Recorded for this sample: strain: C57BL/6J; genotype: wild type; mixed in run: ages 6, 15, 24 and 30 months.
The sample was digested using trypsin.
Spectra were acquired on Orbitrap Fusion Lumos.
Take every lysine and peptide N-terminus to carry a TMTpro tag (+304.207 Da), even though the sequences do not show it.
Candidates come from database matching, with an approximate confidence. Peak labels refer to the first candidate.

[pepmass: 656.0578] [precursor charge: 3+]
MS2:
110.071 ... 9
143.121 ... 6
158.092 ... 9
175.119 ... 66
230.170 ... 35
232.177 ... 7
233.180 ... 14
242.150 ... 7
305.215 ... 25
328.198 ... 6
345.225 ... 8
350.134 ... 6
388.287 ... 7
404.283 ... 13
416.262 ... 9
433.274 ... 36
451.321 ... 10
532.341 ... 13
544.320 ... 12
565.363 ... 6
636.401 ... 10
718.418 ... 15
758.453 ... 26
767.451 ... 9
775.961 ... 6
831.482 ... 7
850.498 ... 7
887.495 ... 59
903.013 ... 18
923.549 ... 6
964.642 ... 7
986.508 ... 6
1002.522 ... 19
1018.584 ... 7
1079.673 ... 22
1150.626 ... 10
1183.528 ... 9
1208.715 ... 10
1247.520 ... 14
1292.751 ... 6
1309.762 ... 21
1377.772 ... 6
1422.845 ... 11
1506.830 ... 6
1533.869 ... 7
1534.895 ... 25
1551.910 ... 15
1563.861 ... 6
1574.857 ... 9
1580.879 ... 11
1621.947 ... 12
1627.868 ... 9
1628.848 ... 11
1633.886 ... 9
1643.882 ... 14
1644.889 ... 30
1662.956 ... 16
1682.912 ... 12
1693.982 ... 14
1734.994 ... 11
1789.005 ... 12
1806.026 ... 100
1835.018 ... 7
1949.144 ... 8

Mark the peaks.
175.119 is y1 +R, 345.225 is y3 +AV, 416.262 is y4 +A, 544.320 is y5 +Q, 758.453 is y7 +TL, 887.495 is y8 +E, 1002.522 is y9 +D, 767.451 is y11^2+ +VK, 433.274 is b1 +Q, 532.341 is b2 +V, 964.642 is b3 +K, 1079.673 is b4 +D, 1208.715 is b5 +E, 1309.762 is b6 +T, 1422.845 is b7 +L, 775.961 is b8^2+ +Q, 1621.947 is b9 +A, 158.092 is y1-NH3, 328.198 is y3-NH3, 242.150 is int AAV, 305.215 is whole tag

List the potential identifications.
1) QVKDETLQAAVR [secure]